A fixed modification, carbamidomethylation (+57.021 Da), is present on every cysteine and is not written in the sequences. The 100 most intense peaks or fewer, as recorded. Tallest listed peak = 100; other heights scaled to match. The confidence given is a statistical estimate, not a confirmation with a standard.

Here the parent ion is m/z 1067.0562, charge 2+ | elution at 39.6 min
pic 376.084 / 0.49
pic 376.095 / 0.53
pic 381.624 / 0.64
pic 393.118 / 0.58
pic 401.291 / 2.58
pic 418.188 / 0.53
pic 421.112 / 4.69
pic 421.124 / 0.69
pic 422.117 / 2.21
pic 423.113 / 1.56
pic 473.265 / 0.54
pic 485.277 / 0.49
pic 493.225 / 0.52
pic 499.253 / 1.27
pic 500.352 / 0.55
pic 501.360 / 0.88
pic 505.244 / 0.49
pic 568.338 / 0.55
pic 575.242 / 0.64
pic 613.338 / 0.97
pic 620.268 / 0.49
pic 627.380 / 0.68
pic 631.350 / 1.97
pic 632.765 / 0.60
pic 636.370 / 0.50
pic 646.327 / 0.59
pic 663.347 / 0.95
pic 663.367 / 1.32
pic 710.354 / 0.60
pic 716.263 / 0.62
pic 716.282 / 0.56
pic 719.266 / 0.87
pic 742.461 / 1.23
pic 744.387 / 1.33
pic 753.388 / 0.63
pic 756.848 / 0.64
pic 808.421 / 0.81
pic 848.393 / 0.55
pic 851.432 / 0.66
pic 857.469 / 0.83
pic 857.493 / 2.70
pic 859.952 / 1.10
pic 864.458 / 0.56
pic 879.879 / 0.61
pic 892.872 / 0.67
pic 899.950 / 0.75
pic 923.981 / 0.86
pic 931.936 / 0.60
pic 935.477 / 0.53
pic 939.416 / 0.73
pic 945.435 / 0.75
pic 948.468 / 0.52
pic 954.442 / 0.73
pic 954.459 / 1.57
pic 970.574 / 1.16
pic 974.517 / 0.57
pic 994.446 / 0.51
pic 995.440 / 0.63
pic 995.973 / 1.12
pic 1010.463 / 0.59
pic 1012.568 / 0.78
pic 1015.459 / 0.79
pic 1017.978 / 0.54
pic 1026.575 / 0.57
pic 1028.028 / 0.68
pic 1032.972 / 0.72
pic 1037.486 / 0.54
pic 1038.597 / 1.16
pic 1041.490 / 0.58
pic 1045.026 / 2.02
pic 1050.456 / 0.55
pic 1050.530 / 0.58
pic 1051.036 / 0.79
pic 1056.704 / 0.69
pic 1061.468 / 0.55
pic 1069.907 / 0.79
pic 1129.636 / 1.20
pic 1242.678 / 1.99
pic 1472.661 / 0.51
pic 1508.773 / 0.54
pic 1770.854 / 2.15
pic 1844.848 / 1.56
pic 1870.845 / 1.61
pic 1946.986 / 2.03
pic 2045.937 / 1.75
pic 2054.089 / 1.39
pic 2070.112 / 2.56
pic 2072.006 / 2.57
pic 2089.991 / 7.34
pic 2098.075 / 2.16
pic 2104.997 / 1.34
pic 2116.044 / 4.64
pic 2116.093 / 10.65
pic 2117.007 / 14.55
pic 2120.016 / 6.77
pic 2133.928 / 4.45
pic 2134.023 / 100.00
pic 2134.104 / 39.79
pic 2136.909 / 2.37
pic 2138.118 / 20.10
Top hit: VSTGATLNM[+15.9949]NGTLDNQVIIR
Reliability: 0.90
Molecular formula: C88H153N27O32S
Precursor mass error: +3.9 ppm
Explained intensity: 5%
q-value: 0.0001
Species: Chryseobacterium nematophagum
Order not shown by the fragments: V1-S2, T3-N8, N10-T12, N15-Q16, I18-R20
Fragment matches: 401.291: y3, 499.253: b6-H2O, 500.352: y4, 613.338: y11-NH3 2+, 742.461: y6, 744.387: b8, 857.493: y7, 970.574: y8, 1242.678: y11, 1946.986: y18

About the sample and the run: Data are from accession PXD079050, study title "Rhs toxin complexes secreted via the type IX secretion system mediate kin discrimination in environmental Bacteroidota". The sample was obtained from Chryseobacterium nematophagum. Conditions of this sample: material: culture supernatant (secreted proteins); genotype: wild type; time: overnight culture; extract: TCA precipitation. Digestion protease: trypsin. The instrument used was timsTOF HT.